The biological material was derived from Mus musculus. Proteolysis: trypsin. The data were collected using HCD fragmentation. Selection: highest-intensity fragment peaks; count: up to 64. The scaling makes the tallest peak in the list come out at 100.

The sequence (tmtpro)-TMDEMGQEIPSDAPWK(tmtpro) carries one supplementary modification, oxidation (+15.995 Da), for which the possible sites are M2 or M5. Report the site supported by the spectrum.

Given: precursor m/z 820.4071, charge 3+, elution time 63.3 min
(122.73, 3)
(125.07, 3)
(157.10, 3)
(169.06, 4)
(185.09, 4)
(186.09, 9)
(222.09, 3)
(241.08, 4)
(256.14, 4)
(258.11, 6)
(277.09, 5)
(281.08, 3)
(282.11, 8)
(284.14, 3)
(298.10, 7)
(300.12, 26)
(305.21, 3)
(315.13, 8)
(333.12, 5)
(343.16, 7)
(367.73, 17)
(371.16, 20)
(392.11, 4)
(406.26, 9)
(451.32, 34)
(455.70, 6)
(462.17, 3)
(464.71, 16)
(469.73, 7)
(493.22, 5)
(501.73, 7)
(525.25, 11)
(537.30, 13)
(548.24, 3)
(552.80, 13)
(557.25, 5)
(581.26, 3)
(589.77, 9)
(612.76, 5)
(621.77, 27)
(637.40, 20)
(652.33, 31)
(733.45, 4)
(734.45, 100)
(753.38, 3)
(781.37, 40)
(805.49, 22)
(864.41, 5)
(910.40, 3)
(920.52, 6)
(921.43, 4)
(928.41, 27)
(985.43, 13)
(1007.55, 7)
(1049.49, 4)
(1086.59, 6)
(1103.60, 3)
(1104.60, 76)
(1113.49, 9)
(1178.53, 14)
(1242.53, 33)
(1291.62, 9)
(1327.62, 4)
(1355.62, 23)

The observation of b2 at 537.30, b3 at 652.33 and b4 at 781.37 is consistent with M5 and inconsistent with M2. It is on M5, making the peptide (tmtpro)-TMDEM(ox)GQEIPSDAPWK(tmtpro).

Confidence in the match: confident, 99%
Fragment matches: 451.32 (y1 +K(tmtpro)), 637.40 (y2 +W), 734.45 (y3 +P), 367.73 (y3^2+), 805.49 (y4 +A), 920.52 (y5 +D), 1007.55 (y6 +S), 1104.60 (y7 +P), 552.80 (y7^2+), 406.26 (b1 +(tmtpro)-T), 537.30 (b2 +M), 652.33 (b3 +D), 781.37 (b4 +E), 928.41 (b5 +M(ox)), 985.43 (b6 +G), 1113.49 (b7 +Q), 1242.53 (b8 +E), 1355.62 (b9 +I), 1086.59 (y7-H2O), 864.41 (b5-CH4SO), 910.40 (b5-H2O), 921.43 (b6-CH4SO), 1049.49 (b7-CH4SO), 1178.53 (b8-CH4SO), 1291.62 (b9-CH4SO), 753.38 (a4), 1327.62 (a9), 157.10 (int(PS-CO)), 185.09 (int(PS)), 186.09 (int(GQ)), 256.14 (int(PW-CO)), 258.11 (int(QE)), 277.09 (int(EM(ox))), 282.11 (int(PSD-H2O)), 284.14 (int(PW)), 300.12 (int(PSD)), 315.13 (int(GQE)), 333.12 (int(M(ox)GQ)), 371.16 (int(PSDA)), 392.11 (int(DEM(ox))), 462.17 (int(EM(ox)GQ)), 305.21 (whole tag)